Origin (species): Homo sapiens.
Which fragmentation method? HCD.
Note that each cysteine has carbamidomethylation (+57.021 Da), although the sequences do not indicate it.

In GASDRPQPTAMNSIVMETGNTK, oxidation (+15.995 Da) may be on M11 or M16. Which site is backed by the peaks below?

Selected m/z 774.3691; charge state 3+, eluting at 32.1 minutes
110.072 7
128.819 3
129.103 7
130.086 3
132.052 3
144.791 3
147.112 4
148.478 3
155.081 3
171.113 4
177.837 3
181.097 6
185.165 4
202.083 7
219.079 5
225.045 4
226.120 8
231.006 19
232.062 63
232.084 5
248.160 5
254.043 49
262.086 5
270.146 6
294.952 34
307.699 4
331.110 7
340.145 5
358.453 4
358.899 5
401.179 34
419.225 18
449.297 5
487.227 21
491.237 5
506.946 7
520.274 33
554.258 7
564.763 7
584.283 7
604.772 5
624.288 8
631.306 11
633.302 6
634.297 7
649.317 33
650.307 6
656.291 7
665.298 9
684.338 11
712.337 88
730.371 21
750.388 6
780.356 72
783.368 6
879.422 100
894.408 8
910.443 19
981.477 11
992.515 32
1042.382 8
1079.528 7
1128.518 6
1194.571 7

With the modification on M11 there is a fit to y7 at 780.356, y8 at 879.422 and y9 at 992.515; with it on M16 there is not. The residue carrying it is M11: GASDRPQPTAM[Oxidation]NSIVMETGNTK.

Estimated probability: 99%
Assigned peaks: y1-H2O = 129.10; y1-NH3 = 130.09; y1 = 147.11; NS internal = 202.08; AM[Oxidation] internal = 219.08; PQ internal = 226.12; y2 = 248.16; M[Oxidation]N internal = 262.09; PTA internal = 270.15; y4 = 419.23; b5 = 487.23; b10++ = 491.24; y5 = 520.27; b11++ = 564.76; b6 = 584.28; y6-H2O = 631.31; y6 = 649.32; b13-H2O++ = 656.29; b13++ = 665.30; b7 = 712.34; y7 = 780.36; y8 = 879.42; b9 = 910.44; b10 = 981.48; y9 = 992.52; y10 = 1079.53; b11 = 1128.52